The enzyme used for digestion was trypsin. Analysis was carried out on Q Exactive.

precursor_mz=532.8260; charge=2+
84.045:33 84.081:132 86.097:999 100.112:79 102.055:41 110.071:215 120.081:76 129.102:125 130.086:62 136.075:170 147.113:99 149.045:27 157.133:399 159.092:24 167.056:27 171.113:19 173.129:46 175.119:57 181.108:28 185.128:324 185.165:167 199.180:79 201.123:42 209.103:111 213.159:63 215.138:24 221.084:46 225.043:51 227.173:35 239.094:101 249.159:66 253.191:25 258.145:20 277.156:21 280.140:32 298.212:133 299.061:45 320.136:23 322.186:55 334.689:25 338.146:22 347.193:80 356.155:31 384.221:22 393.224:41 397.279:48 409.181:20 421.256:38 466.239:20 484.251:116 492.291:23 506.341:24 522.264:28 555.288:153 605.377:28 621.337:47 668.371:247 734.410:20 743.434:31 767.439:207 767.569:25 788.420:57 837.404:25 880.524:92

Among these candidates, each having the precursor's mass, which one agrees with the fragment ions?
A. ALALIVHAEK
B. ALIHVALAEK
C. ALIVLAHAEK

Option C. Count the b and y ions that match: 5 for A, 8 for B and 12 for C.

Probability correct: 99%
Peak assignments: 86.097 Imm-L/I, 157.133 a2, 185.128 b2, 668.371 y6, 110.071 Imm-H, 767.439 y7, 185.165 int IV-CO, 555.288 y5, 298.212 b3, 84.081 Imm-K-NH3, 129.102 y1-H2O, 484.251 y4, 209.103 int AH, 147.113 y1, 880.524 y8, 347.193 y3, 199.180 int LI-CO, 213.159 int IV, 130.086 y1-NH3, 322.186 int LAH, 397.279 b4, 393.224 int LAHA, 102.055 Imm-E, 421.256 int VLAH, 227.173 int LI, 84.045 Imm-E-H2O, 280.140 int AHA, 181.108 int AH-CO, 334.689 y6^2+, 320.136 int HAE-H2O, 384.221 y7^2+, 338.146 int HAE, 409.181 int AHAE, 258.145 y2-H2O, 466.239 y4-H2O